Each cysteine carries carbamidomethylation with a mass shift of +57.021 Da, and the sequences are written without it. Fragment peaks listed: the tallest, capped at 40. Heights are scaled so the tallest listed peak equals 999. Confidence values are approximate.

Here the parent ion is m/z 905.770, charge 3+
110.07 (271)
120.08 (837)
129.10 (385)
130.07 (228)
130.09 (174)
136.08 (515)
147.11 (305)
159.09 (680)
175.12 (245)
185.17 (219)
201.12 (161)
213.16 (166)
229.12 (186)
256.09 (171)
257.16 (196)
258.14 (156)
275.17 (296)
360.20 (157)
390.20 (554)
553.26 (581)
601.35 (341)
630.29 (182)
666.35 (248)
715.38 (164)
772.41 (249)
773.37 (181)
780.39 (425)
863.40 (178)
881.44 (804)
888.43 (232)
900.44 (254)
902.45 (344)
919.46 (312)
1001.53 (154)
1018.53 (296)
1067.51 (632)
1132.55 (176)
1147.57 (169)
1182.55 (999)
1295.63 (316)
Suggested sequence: LVM[Oxidation]QLNGFVEGSEIDWTNLYDQK [firm, 99%]
Formula: C121H183N29O40S | Intensity explained: 84% | Bonds covered: 18 of 22 | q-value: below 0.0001 | Measured neutral mass: 2714.288 Da | Stretches of unproven order: L1-V2, Q4-L5, G11-E13
Identified fragments: 120.08 (immonium F); 129.10 (y1-H2O+); 130.09 (y1-NH3+); 136.08 (immonium Y); 147.11 (y1+); 159.09 (immonium W); 185.17 (a2+); 201.12 (internal VE-CO); 213.16 (b2+); 229.12 (internal VE); 257.16 (y2-H2O+); 258.14 (y2-NH3+); 275.17 (y2+); 360.20 (b3+); 390.20 (y3+); 553.26 (y4+); 601.35 (b5+); 666.35 (y5+); 715.38 (b6+); 772.41 (b7+); 780.39 (y6+); 881.44 (y7+); 902.45 (b8-NH3+); 919.46 (b8+); 1001.53 (b9-NH3+); 1018.53 (b9+); 1067.51 (y8+); 1147.57 (b10+); 1182.55 (y9+); 1295.63 (y10+)

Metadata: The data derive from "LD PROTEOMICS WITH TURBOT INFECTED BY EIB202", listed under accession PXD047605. In terms of species, the sample is from Scophthalmus maximus. Conditions of this sample: material: liver lipid droplets; time: 48 hours post-injection; treatment: PBS injection (control). The sample was digested using trypsin. The measurements used Q Exactive HF as the mass spectrometer and HCD for fragmentation.